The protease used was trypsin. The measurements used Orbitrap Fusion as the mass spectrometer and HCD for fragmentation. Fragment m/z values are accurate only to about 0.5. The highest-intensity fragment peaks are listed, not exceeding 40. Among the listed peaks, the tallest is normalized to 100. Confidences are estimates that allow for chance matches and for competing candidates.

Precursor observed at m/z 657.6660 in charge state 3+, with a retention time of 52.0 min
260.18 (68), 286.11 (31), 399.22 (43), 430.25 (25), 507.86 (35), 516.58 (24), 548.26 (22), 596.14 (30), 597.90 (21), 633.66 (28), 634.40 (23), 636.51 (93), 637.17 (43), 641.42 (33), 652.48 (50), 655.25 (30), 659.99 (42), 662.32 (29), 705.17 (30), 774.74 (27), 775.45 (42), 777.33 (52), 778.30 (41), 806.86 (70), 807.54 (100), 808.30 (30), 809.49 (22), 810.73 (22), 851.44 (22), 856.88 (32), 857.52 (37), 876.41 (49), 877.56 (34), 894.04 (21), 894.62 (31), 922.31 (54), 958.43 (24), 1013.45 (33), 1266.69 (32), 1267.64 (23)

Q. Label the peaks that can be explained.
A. 260.18 -> y2 +LK, 662.32 -> y6, 777.33 -> y7 +D, 876.41 -> y8 +V, 1013.45 -> y9 +H, 1266.69 -> y12 +PGV, 633.66 -> y12++, 596.14 -> y17+++, 922.31 -> y18++ +G, 705.17 -> b7, 430.25 -> b9++ +PG, 958.43 -> b10 +V, 597.90 -> b12++ +HV, 399.22 -> b12+++, 655.25 -> b13++ +D, 806.86 -> b16++ +GMD, 856.88 -> b17++ +V, 877.56 -> y8 isotope, 1267.64 -> y12 isotope

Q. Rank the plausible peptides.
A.
#1 KGPAFGM(+15.99)PGVHVDGMDVLK: 99%

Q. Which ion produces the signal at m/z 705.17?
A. m/z 705.17 represents b7, namely the first 7 residues (KGPAFGM), charge 1+.

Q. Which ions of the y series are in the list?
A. y2, y6, y7, y8, y9, y12, y17 and y18.

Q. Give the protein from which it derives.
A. Pyruvate dehydrogenase E1 component subunit alpha-3, chloroplastic (PDH-E1 ALPHA, O24457), residues 276 to 294 (shared; other genes: 2).